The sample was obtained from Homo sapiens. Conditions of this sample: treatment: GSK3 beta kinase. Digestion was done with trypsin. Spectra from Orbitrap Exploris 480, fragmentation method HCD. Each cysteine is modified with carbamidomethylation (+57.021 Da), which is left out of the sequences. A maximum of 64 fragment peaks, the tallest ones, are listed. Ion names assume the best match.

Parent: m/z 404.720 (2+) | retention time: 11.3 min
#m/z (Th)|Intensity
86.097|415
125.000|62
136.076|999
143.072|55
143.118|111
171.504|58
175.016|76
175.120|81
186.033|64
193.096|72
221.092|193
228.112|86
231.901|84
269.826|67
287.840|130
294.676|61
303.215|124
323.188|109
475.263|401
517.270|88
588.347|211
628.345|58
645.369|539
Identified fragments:
- 303.215: y2
- 475.263: y4
- 588.347: y5
- 294.676: y5(2+)
- 645.369: y6
- 323.188: y6(2+)
- 221.092: b2
- 628.345: y6-NH3
- 193.096: a2
- 86.097: imm L/I
- 136.076: imm Y
Sequence: YGLGDRK
Posterior probability: 0.95
PTMs: none | Formula: C35H57N11O11 | Monoisotopic mass: 807.4239 Da | Explained intensity: 77% | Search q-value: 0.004 | From protein: Microtubule-associated protein tau (MAPT, P10636) | Taxon: Homo sapiens | Specificity: one end was not made by the enzyme | Order not fixed by the main ion series: G4-D5, R6-K7